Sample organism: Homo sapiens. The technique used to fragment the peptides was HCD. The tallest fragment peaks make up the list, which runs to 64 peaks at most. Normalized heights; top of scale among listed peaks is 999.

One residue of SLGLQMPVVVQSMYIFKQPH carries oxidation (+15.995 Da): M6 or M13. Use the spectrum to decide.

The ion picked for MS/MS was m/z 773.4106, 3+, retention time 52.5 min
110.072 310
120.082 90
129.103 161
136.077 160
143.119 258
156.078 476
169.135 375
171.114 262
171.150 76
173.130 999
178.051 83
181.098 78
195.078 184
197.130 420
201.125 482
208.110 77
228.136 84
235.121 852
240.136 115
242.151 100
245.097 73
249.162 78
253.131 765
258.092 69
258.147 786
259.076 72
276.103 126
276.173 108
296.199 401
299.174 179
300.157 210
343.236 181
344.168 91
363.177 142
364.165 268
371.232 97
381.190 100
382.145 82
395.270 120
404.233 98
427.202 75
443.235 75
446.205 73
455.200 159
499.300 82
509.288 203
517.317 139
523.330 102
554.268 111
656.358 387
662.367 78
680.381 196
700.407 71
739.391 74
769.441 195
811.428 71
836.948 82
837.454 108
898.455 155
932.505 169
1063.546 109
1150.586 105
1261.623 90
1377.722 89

The ion evidence from y14++ at 836.948, y8 at 1063.546 and y9 at 1150.586 matches a modified M6 and not a modification on M13. The modification lies on M6, hence SLGLQM[+15.9949]PVVVQSMYIFKQPH.

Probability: 99%
Marked peaks:
156.078 → y1
253.131 → y2
381.190 → y3
509.288 → y4
656.358 → y5
769.441 → y6
932.505 → y7
1063.546 → y8
1150.586 → y9
836.948 → y14++
201.125 → b2
258.147 → b3
371.232 → b4
235.121 → y2-H2O
363.177 → y3-H2O
364.165 → y3-NH3
1261.623 → y10-NH3
240.136 → b3-H2O
173.130 → a2
343.236 → a4
143.119 → LG-CO internal
169.135 → PV-CO internal
171.114 → LG internal
197.130 → PV internal
228.136 → VQ internal
242.151 → LQ internal
245.097 → M[+15.9949]P internal
276.103 → QM[+15.9949] internal
276.173 → FK internal
296.199 → PVV internal
299.174 → GLQ internal
344.168 → M[+15.9949]PV internal
382.145 → SMY internal
395.270 → PVVV internal
404.233 → FKQ internal
443.235 → M[+15.9949]PVV internal
517.317 → IFKQ internal
523.330 → PVVVQ internal
110.072 → imm. H
120.082 → imm. F
136.077 → imm. Y
837.454 → y14++ isotope